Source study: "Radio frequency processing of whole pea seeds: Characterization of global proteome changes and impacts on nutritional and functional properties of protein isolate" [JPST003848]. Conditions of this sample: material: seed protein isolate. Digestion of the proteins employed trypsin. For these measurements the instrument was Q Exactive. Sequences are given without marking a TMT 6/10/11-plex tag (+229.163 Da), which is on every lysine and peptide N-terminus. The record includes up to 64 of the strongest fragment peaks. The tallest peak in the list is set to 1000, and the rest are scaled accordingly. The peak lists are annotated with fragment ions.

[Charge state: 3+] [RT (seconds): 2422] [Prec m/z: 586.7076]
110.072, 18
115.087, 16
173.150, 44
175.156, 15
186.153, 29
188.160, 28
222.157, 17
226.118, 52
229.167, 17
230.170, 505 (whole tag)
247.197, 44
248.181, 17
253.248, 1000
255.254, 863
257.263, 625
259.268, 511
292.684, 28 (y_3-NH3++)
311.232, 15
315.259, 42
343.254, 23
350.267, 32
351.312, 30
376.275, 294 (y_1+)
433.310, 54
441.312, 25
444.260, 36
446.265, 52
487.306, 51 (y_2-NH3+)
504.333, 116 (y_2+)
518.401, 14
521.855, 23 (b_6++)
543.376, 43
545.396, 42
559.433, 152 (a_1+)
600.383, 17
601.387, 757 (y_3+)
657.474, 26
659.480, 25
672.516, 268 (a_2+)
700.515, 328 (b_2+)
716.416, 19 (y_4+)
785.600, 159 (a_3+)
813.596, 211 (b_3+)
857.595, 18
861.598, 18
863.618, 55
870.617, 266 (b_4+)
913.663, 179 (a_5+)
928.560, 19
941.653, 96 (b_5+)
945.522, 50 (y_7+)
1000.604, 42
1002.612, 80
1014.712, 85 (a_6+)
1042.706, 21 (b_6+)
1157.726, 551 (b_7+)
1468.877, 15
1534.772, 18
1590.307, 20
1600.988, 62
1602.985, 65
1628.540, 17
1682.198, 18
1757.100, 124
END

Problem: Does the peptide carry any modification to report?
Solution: No, there is none to report.

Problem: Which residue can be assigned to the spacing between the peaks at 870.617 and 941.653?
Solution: Here the gap is 71.036, a match for alanine (A) with its residue mass of 71.037.

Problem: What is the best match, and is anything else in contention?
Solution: KLIGATDPQK
Match probability: 0.95